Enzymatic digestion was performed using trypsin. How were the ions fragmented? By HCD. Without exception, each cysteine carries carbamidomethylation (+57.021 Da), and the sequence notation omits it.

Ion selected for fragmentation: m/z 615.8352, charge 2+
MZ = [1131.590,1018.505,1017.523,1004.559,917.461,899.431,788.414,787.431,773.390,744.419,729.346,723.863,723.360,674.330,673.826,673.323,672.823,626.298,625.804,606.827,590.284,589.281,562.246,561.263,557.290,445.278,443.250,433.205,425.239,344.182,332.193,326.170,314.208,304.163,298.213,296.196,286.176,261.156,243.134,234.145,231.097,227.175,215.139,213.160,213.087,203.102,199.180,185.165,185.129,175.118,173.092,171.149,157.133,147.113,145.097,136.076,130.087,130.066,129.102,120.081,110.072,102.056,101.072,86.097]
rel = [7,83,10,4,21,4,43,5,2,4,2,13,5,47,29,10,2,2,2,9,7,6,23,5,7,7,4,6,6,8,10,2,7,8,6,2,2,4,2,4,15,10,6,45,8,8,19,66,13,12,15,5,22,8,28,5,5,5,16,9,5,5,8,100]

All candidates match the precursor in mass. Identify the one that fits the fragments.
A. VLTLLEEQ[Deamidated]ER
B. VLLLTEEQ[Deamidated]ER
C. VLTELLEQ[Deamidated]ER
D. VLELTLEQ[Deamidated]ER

Final answer: C, VLTELLEQ[Deamidated]ER. Matches among the b and y ions: 9 for A, 7 for B, 11 for C and 7 for D.

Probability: 99%
Fragment matches: [(86.10, "L/I immonium"), (102.06, "E immonium"), (175.12, "y1"), (185.17, "a2"), (199.18, "int LL-CO"), (203.10, "int TE-CO"), (213.09, "int TE-H2O"), (213.16, "b2"), (215.14, "int LT"), (227.18, "int LL"), (231.10, "int TE"), (243.13, "int EL"), (296.20, "b3-H2O"), (304.16, "y2"), (314.21, "b3"), (326.17, "int LTE-H2O"), (344.18, "int LTE"), (425.24, "b4-H2O"), (433.21, "y3"), (443.25, "b4"), (557.29, "y9-H2O++"), (562.25, "y4"), (606.83, "precursor-H2O++"), (788.41, "y6"), (917.46, "y7"), (1018.51, "y8"), (1131.59, "y9")]